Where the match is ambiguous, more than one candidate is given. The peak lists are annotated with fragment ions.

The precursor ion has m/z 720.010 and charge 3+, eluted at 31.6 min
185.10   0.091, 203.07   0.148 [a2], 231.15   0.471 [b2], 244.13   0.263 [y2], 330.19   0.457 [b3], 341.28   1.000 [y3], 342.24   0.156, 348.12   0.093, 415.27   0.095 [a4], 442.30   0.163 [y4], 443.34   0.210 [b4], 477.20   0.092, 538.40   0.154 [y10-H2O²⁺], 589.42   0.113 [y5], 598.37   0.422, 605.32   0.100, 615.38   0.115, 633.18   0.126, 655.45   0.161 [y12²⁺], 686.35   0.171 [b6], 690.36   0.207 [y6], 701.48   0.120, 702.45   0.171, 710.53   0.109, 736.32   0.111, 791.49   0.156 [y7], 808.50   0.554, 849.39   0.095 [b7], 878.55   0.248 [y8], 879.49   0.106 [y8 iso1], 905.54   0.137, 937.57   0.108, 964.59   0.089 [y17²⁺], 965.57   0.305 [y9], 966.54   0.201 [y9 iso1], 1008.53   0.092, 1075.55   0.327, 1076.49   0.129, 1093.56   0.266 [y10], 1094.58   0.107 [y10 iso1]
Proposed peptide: TEVIQDYSEQSSTTFTPPK [high, 99%]
Elemental formula: C94H144N22O36; Monoisotopic mass: 2157.0114 Da; Matched intensity: 63%; Bond coverage: 14 of 18; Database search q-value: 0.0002; Observed mass: 2157.008 Da; Order taken from the database: T1-E2, Q5-D6, S8-E9, P18-K19

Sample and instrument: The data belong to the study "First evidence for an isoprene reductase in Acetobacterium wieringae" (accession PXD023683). Cleaved with trypsin. The fragmentation method was HCD, and the measurements were made on Orbitrap Fusion Lumos. Fragments were measured at unit resolution, so match them within 0.5 m/z.